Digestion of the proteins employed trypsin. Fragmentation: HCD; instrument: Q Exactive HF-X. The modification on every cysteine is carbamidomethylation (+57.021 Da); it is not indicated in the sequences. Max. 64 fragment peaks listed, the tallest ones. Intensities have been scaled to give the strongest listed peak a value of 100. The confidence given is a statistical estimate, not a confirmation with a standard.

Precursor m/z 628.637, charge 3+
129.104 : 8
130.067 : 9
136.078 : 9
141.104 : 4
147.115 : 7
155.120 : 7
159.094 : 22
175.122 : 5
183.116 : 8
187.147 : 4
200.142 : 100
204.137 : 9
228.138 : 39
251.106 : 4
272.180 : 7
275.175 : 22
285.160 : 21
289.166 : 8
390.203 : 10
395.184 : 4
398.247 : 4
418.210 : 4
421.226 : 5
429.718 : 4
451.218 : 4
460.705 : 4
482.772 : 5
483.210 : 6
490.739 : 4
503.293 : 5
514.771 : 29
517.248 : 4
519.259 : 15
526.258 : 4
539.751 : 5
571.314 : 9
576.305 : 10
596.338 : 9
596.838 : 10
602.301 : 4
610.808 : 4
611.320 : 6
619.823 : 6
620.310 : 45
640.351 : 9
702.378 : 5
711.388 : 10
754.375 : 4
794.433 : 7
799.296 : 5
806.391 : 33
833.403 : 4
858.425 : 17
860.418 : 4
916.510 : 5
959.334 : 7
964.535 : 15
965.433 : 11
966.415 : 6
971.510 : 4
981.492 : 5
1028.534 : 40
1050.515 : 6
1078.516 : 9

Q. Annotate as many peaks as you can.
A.
136.078,imm. Y
159.094,imm. W
175.122,y1
289.166,y2
395.184,y6-NH3²⁺
418.210,y3
421.226,b3
483.210,b8²⁺
519.259,y4
602.301,y5-H2O
620.310,y5
806.391,y6
965.433,b8
1050.515,a9
1078.516,b9

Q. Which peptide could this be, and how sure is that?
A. YTRPEM(ox)GNIWTTENR
Match confidence: confident, 99%
Probably mixed in: NIGIM(ox)AHIDAGK (2+, m/z 628.34): y1 147.115, y2 204.137, b2 228.138, y3 275.175, b3 285.160, y4 390.203, b4 398.247, y5 503.293, y6 640.351, y7 711.388, y8 858.425, y9 971.510, b9 981.492, y10 1028.534